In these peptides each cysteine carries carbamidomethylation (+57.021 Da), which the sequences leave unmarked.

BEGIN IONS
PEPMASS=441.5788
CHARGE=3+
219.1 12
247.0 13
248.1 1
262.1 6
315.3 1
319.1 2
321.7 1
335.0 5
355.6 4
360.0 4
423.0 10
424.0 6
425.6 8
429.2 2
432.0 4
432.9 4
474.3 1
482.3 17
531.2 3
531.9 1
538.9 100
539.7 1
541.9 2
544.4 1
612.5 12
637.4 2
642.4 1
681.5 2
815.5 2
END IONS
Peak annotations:
| m/z | ion |
|---|---|
| 262.1 | y2 |
| 642.4 | y6 |
| 482.3 | y9²⁺ |
| 538.9 | y10²⁺ |
| 612.5 | y11²⁺ |
| 247.0 | b2 |
| 681.5 | b6 |
| 531.2 | b10²⁺ |
| 219.1 | a2 |
Proposed sequence: VFILAHPAPDSR (confidence 0.99)
Mods: none
Theoretical neutral mass: 1321.7143 Da
Bonds covered: 5 of 11
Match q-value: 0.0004
Neutral mass: 1321.715 Da
Residues whose order the peaks leave open: L4-H6, P7-D10, S11-R12

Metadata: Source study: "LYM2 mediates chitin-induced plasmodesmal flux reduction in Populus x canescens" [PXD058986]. The sample under study is from Populus tremula x Populus alba. Digestion of the proteins employed trypsin. Mass spectrometer: LTQ Orbitrap Velos. Fragment m/z values are accurate only to about 0.5.